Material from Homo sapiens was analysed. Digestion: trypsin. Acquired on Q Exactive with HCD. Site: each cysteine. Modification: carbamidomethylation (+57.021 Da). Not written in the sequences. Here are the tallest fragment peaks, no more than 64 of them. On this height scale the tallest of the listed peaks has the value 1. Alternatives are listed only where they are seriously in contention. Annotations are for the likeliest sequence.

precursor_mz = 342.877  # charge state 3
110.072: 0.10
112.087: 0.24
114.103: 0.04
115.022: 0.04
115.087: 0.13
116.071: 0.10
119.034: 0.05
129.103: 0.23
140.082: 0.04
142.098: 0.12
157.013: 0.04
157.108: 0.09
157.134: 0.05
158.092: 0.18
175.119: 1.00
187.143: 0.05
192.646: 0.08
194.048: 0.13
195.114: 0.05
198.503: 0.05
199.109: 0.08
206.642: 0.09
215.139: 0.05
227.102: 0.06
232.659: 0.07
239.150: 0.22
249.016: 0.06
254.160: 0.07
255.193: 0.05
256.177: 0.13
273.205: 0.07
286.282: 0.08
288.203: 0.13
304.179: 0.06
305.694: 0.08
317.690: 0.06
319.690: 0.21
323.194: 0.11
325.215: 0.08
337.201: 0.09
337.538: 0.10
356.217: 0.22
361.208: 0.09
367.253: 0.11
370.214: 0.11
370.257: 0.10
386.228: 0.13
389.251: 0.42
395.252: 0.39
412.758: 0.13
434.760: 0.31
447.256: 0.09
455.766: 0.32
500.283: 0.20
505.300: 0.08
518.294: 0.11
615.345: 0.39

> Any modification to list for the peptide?
Modifications to report: none.

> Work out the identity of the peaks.
- y1 +R, 175.119
- y2 +L, 288.203
- y3 +T, 389.251
- y4 +E, 518.294
- y5 +P, 615.345
- y6(2+) +R, 386.228
- b2 +VR, 256.177
- b3(2+) +R, 206.642
- b5(2+) +PE, 319.690
- b6(2+) +T, 370.214
- y1-H2O, 157.108
- y1-NH3, 158.092
- y4-H2O, 500.283
- y7-NH3(2+), 455.766
- b2-NH3, 239.150
- b3-NH3, 395.252
- b6-H2O(2+), 361.208
- precursor-NH3(3+), 337.201
- internal TL-CO, 187.143
- internal PE-CO, 199.109
- internal TL, 215.139
- internal PE, 227.102
- internal RP, 254.160
- imm. R-NH3, 112.087
- precursor-NH3(3+) 13C, 337.538

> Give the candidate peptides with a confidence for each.
VRRPETLR - high, 99%

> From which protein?
Nipped-B-like protein (NIPBL, Q6KC79), residues 840 to 847.

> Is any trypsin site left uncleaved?
Yes, 1; the enzyme did not cut after R2.

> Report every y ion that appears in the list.
y1, y2, y3, y4, y5 and y6.

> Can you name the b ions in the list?
b2, b3, b5 and b6.